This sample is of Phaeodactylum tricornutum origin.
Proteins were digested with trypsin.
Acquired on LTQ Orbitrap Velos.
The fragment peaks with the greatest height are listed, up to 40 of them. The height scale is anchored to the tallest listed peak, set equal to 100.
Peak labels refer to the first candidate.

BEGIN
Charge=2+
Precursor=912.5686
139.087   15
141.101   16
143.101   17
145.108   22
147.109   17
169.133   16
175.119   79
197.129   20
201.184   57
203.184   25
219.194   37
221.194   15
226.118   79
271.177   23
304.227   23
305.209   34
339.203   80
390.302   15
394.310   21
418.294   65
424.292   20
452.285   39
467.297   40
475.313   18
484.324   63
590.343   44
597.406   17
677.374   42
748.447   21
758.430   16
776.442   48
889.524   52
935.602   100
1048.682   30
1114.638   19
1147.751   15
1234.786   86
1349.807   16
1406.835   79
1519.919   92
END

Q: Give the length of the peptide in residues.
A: Number of residues: 14.

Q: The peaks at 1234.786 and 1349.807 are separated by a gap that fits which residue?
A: gap=115.021; residue=aspartate (D); residue mass=115.027

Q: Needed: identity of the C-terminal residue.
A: Arginine, symbol R.

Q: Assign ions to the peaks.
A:
- y8, 935.602
- y11, 1234.786
- internal-LPQ, 339.203
- y1, 175.119
- y13, 1406.835
- internal-PQ, 226.118
- b1, 418.294
- y4, 484.324
- b6, 889.524
- b5, 776.442
- b3, 590.343
- b4, 677.374
- y4-NH3, 467.297
- internal-LPQI, 452.285
- tag ion, 305.209
- y9, 1048.682
- y2-NH3, 271.177
- a5, 748.447
- internal-PV, 197.129
- b8, 1114.638
- b2, 475.313
- y5, 597.406
- internal-PV-CO, 169.133
- y12, 1349.807
- b5-H2O, 758.430
- y10, 1147.751
- a1, 390.302

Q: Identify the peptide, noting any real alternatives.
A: {"[iTRAQ8plex]-LGDSVLPQIIPVLR": "99%"}

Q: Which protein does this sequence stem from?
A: Stalled ribosome sensor GCN1-like HEAT repeats region domain-containing protein (PTTT1_LOCUS16449, A0A8J9T3B6), residues 312 to 325.

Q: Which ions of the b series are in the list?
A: b1, b2, b3, b4, b5, b6 and b8.

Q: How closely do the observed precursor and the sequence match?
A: Calculated m/z: 912.5666; error: +2.1 ppm.

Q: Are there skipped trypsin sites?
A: No missed cleavages.